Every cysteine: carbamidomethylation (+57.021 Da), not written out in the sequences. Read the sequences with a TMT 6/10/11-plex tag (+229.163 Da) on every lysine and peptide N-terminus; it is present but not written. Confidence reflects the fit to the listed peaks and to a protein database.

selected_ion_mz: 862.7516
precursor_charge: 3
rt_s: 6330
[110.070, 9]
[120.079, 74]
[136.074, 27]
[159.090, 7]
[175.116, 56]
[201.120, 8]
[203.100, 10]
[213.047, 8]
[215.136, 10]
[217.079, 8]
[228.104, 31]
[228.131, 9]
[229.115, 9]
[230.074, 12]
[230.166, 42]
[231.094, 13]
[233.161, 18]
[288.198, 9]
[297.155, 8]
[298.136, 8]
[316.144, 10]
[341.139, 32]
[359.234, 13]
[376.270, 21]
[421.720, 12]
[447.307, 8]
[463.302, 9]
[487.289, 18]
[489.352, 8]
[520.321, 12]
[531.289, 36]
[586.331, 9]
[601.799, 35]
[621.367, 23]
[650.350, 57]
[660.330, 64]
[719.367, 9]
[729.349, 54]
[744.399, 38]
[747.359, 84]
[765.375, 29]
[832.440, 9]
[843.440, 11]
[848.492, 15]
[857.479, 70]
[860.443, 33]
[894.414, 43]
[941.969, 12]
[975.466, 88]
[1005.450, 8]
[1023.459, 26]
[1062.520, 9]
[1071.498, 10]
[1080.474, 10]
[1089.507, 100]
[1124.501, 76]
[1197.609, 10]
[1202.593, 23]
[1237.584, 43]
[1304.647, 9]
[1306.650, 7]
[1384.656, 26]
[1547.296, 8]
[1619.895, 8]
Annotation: y1 +R at 175.116; y2 +L at 288.198; y3 +A at 359.234; y4 +Q at 487.289; y5 +Y at 650.350; y6 +D at 765.375; y7 +E at 894.414; y8 +E at 1023.459; y9 +T at 1124.501; y10 +I at 1237.584; y11 +F at 1384.656; b3 +SVN(+0.98) at 531.289; b4 +E at 660.330; b5 +S at 747.359; b6 +L at 860.443; b7 +N(+0.98) at 975.466; b8 +N at 1089.507; b9 +L at 1202.593; y8-H2O at 1005.450; b5-H2O at 729.349; b8-H2O at 1071.498; a5 at 719.367; int. SL at 201.120; int. TE-CO at 203.100; int. IT at 215.136; int. ES at 217.079; int. NL at 228.131; int. LN(+0.98) at 229.115; int. N(+0.98)N at 230.074; int. TE at 231.094; int. SLN(+0.98)-H2O at 298.136; int. SLN(+0.98) at 316.144; F immonium at 120.079; Y immonium at 136.074; whole tag at 230.166
Interpretation: SVN(+0.98)ESLN(+0.98)NLFITEEDYQALR (prob. 0.95)
Mods: deamidation on N3 and deamidation on N7
Theoretical neutral mass: 2585.2700 Da
Intensity explained: 71%
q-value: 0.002
Neutral mass: 2585.233 Da
Residues the ladder does not order: S1-N3

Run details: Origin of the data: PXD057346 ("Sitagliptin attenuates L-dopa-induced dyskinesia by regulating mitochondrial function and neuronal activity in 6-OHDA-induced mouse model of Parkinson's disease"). The biological source of the sample is Mus musculus. Sample conditions: run type: fraction series; material: striatum; mixed conditions: vehicle + L-dopa and sitagliptin + L-dopa; fraction: fraction 05. Protein digestion was performed with trypsin. The measurements used Orbitrap Exploris 240 as the mass spectrometer and HCD for fragmentation.